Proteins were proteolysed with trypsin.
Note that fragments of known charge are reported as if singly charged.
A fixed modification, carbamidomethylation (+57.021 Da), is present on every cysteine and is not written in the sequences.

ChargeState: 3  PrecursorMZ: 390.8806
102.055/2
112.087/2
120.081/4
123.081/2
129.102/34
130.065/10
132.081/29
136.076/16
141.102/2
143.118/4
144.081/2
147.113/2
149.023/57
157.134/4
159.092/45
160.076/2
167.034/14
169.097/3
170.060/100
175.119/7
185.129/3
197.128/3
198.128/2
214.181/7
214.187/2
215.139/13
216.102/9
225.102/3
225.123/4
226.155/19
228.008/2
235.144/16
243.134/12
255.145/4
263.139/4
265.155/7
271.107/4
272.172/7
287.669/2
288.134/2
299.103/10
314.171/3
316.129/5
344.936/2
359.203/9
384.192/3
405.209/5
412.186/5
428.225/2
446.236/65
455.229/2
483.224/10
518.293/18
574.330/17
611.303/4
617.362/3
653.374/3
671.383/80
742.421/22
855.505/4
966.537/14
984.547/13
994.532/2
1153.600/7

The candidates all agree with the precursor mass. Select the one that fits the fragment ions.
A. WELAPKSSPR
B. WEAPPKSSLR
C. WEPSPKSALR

Answer: A

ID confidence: 99%
Fragment assignments:
ion	m/z
immonium E	102.055
immonium R-NH3	112.087
immonium W	159.092
y(1)	175.119
y(2)-NH3	255.145
y(2)	272.172
y(5)^2	287.669
a(2)	288.134
int ELA	314.171
b(2)	316.129
y(3)	359.203
y(4)-H2O	428.225
y(4)	446.236
y(5)	574.330
y(6)-H2O	653.374
y(6)	671.383
y(7)	742.421
y(8)	855.505
y(9)-H2O	966.537
y(9)	984.547